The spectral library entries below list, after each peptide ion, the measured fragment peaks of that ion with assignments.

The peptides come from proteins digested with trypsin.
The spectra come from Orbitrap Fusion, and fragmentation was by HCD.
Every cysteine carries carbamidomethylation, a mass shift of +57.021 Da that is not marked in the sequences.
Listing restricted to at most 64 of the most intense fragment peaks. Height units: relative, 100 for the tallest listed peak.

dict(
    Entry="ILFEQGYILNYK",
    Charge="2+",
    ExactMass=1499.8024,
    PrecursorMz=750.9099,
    peakList=[(129.1015, 32, "y1-H2O"), (130.0854, 12, "y1-NH3"), (136.0749, 54, "imm. Y"), (143.1169, 16), (147.1118, 26, "y1"), (155.0805, 8), (155.1167, 8), (157.1326, 13), (159.0907, 24), (169.0963, 9), (169.1325, 15), (171.0906, 8), (171.1118, 11), (173.0910, 8), (173.1274, 12), (173.4566, 14), (173.4662, 9), (175.1178, 26), (183.1117, 15), (183.1479, 10), (185.1273, 15), (185.1636, 11), (186.0864, 8), (187.1066, 14), (187.1428, 19), (197.1272, 20), (199.1793, 100, "a2"), (200.1381, 14), (201.1222, 24), (212.1017, 8), (213.0860, 9), (213.1587, 11), (215.1378, 25), (221.1489, 10), (222.1522, 11), (226.1173, 10), (227.1013, 10), (227.1741, 62, "b2"), (228.1329, 23), (229.1169, 12), (233.1638, 12), (235.1065, 9), (243.1326, 18), (244.0914, 15), (249.1221, 22), (254.1486, 10), (261.1581, 11), (277.1168, 21), (298.1384, 11), (310.1747, 16, "y2"), (334.1750, 8, "internal-GYI"), (424.2177, 25, "y3"), (426.2530, 36), (440.2124, 16), (537.3011, 25, "y4"), (650.3857, 11, "y5"), (851.5010, 18), (870.4688, 21, "y7"), (911.4601, 9), (946.5067, 22, "b8-H2O"), (981.5037, 13, "y8-NH3"), (998.5293, 12, "y8"), (1127.5657, 10, "y9"), (1274.6376, 17, "y10")]
)
Probability correct: 99%

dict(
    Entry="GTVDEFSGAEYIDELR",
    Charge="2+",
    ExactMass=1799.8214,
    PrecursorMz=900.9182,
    peakList=[(147.1127, 13), (169.1336, 23), (173.1285, 12, "internal-TV-CO"), (173.4592, 17), (173.4688, 19), (175.1189, 26, "y1"), (183.1127, 12, "internal-TV-H2O"), (183.1492, 10), (185.1648, 16), (191.1178, 8), (197.1285, 37), (201.1235, 16, "internal-TV"), (211.1443, 10), (213.1600, 10), (214.1186, 18), (215.1027, 11, "internal-VD"), (219.1129, 9), (226.1187, 8), (228.1343, 16), (240.1343, 25, "b3-H2O"), (245.0767, 16, "internal-DE"), (263.1396, 9), (274.1222, 10), (282.1815, 26), (285.1558, 8), (288.2030, 21, "y2"), (301.1875, 38), (310.2129, 20), (311.1718, 24), (330.1660, 8), (355.1619, 10, "b4-H2O"), (373.1715, 9, "b4"), (382.2455, 13), (385.1359, 9), (410.2404, 25), (417.2465, 18, "y3"), (427.2195, 22), (484.2052, 9, "b5-H2O"), (532.2734, 17, "y4"), (540.3036, 11), (645.3564, 9, "y5"), (808.4205, 23, "y6"), (825.3915, 8), (937.4633, 18, "y7"), (956.4358, 8), (1008.5024, 19, "y8"), (1037.5010, 9), (1065.5220, 54, "y9"), (1082.0786, 9), (1113.5898, 39), (1152.5541, 88, "y10"), (1160.6038, 9), (1226.6700, 8), (1264.5803, 8), (1281.5984, 100), (1290.6437, 9), (1299.6226, 54, "y11"), (1323.6703, 16), (1386.7073, 15), (1394.6794, 11), (1428.6736, 14, "y12"), (1429.6798, 16, "y12 iso1"), (1543.6909, 20, "y13"), (1623.8497, 29)]
)
Probability correct: 99%

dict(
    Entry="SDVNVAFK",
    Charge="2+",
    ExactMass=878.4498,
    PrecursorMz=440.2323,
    peakList=[(104.0531, 6), (110.0716, 14), (113.0713, 7), (115.0505, 9), (120.0810, 40, "imm. F"), (129.1025, 29, "y1-H2O"), (130.0865, 15, "y1-NH3"), (131.0818, 20), (132.0811, 6), (136.0760, 100), (141.0661, 10), (143.1181, 10), (147.1130, 27, "y1"), (157.0611, 32), (159.0768, 9), (159.0920, 19), (170.0604, 8), (171.1131, 6), (173.1288, 11), (175.0717, 21, "a2"), (175.1193, 24), (185.1651, 9), (186.1240, 7), (187.0869, 5), (187.1080, 7), (201.1238, 12), (203.0667, 23, "b2"), (203.1216, 17), (207.1133, 26), (209.1038, 6), (214.1191, 18), (215.1395, 6), (216.1235, 6), (231.1163, 5), (235.1081, 7), (237.1239, 10), (249.1605, 17), (256.0936, 11), (258.1457, 7), (265.1186, 11), (272.1726, 47), (275.1260, 6), (285.1567, 9, "internal-NVA"), (294.1822, 22, "y2"), (313.1879, 7, "internal-VNV"), (346.1841, 9), (365.2197, 21, "y3"), (436.1988, 5), (464.2881, 10, "y4"), (490.2638, 13), (493.2536, 26), (510.2689, 9), (535.2676, 5), (574.3579, 6), (578.3316, 25, "y5"), (589.3303, 6), (591.3189, 6), (600.3126, 9), (606.3379, 11), (644.3752, 6), (648.3515, 18), (677.4001, 27, "y6"), (721.3648, 14), (792.4269, 8, "y7")]
)
Probability correct: 99%

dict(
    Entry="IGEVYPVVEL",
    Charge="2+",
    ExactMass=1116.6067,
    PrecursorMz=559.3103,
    peakList=[(120.0808, 38), (126.0914, 6), (129.1024, 5), (132.1020, 35, "y1"), (136.0757, 20, "imm. Y"), (143.1179, 8, "a2"), (147.1126, 5), (157.1336, 7), (159.0767, 5), (159.0918, 8), (169.1336, 12), (171.1128, 8, "b2"), (173.4650, 14), (175.1189, 7), (182.0812, 5), (185.1284, 5), (187.0714, 5), (191.1178, 33), (197.1284, 44), (201.1234, 18), (215.1393, 5), (219.1128, 31), (229.1183, 33), (233.1649, 5), (235.1440, 5), (243.1340, 100, "y2-H2O"), (249.1598, 7), (261.1444, 12, "y2"), (263.1392, 7), (286.1400, 22, "internal-GEV"), (290.1501, 39), (296.1970, 27, "internal-PVV"), (300.1555, 18, "b3"), (330.1734, 5), (360.1913, 11, "internal-VYP"), (360.2137, 11, "y3"), (371.2292, 7, "a4"), (375.2390, 5), (399.2241, 13, "b4"), (402.2466, 6), (403.2342, 5), (409.2816, 5), (418.1975, 5), (425.2399, 17, "internal-PVVE"), (431.2658, 5), (449.2035, 11, "internal-GEVY"), (459.2612, 9, "internal-VYPV"), (463.2187, 6), (496.2769, 7), (517.2666, 5), (534.2927, 9, "a5"), (556.3341, 21, "y5"), (562.2877, 18, "b5"), (572.3514, 44), (595.3448, 11), (645.3259, 5), (659.3400, 10, "b6"), (694.4138, 6), (719.4191, 64), (730.4124, 5, "a7"), (758.4084, 31, "b7"), (832.5034, 28), (857.4747, 11, "b8"), (903.5405, 34)]
)
Probability correct: 99%

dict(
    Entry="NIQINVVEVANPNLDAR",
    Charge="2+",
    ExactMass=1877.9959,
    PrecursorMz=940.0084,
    peakList=[(159.0906, 16), (169.1323, 11), (173.1271, 24), (173.4611, 33), (175.1176, 40, "y1"), (183.1115, 22), (185.1273, 12), (185.1633, 12), (187.1428, 11), (197.1270, 16), (200.1380, 74, "a2"), (201.1219, 34, "internal-VE-CO"), (212.1017, 12, "internal-NP"), (214.1534, 13, "internal-IQ-CO"), (215.1375, 19), (226.1173, 14), (228.1326, 56, "b2"), (229.1168, 23, "internal-VE"), (234.1221, 19), (235.0728, 13), (235.1057, 12), (242.1483, 27, "internal-IQ"), (243.1318, 11), (244.1644, 14), (246.0890, 11), (246.1545, 53, "y2"), (253.0911, 12), (259.0910, 12), (261.1558, 14), (262.1168, 26), (277.1162, 14), (303.1757, 42), (306.1429, 15), (313.1489, 12), (327.1999, 12, "internal-INV"), (339.1642, 16, "b3-NH3"), (343.2319, 16), (355.1591, 14), (356.1907, 100, "b3"), (375.2002, 33), (435.2555, 85), (455.2586, 13, "internal-QINV"), (469.2737, 18, "b4"), (478.7722, 13), (500.2699, 34), (500.7709, 39), (665.3580, 14, "b6-NH3"), (682.3834, 12, "b6"), (685.3586, 54, "y6"), (799.4008, 26, "y7"), (807.4169, 11), (870.4365, 45, "y8"), (969.5035, 33, "y9"), (999.5308, 25), (1000.5331, 42), (1012.5617, 13), (1098.5454, 46, "y10"), (1197.6135, 69, "y11"), (1210.5922, 13), (1296.6755, 22, "y12"), (1351.5845, 84), (1410.7241, 40, "y13"), (1523.8124, 15, "y14"), (1524.8158, 20, "y14 iso1")]
)
Probability correct: 99%

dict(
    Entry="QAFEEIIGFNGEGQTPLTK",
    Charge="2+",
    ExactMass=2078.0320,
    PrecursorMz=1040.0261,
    peakList=[(159.0907, 30), (169.1327, 15), (173.1272, 16), (173.4572, 49), (173.4668, 25), (175.1176, 62), (183.1117, 15), (185.1271, 17), (186.0860, 30), (197.1270, 15), (199.1065, 17), (199.1787, 17), (200.1017, 33, "b2"), (201.1220, 23), (212.1010, 18), (215.1375, 17), (216.0963, 15), (227.1009, 20), (227.1741, 17), (228.1322, 23), (230.1118, 20), (240.1327, 14), (242.1116, 28), (244.1642, 14), (248.1588, 26, "y2"), (249.1582, 30), (259.0908, 38), (260.1953, 22), (277.1166, 33), (277.1530, 32), (302.1486, 24), (326.1690, 16), (327.2006, 15), (330.1427, 24, "b3-NH3"), (331.1224, 20), (337.1849, 23), (347.1699, 39, "b3"), (348.1895, 37), (355.1591, 16), (355.1956, 48), (406.1589, 43, "internal-FEE"), (440.2844, 27, "y4-H2O"), (458.2946, 100, "y4"), (459.1849, 21, "b4-NH3"), (468.2786, 17), (476.2124, 21, "b4"), (559.3408, 22, "y5"), (587.2402, 17, "b5-H2O"), (588.2281, 44, "b5-NH3"), (590.2792, 19), (605.2531, 38, "b5"), (701.3177, 25, "b6-NH3"), (744.4194, 23, "y7"), (930.4858, 16, "y9"), (1044.5311, 22, "y10"), (1077.4766, 23), (1176.5376, 19), (1191.5873, 35, "y11"), (1248.6147, 84, "y12"), (1305.5814, 31), (1361.6991, 39, "y13"), (1434.6624, 20), (1452.6519, 39), (1565.7361, 23)]
)
Probability correct: 99%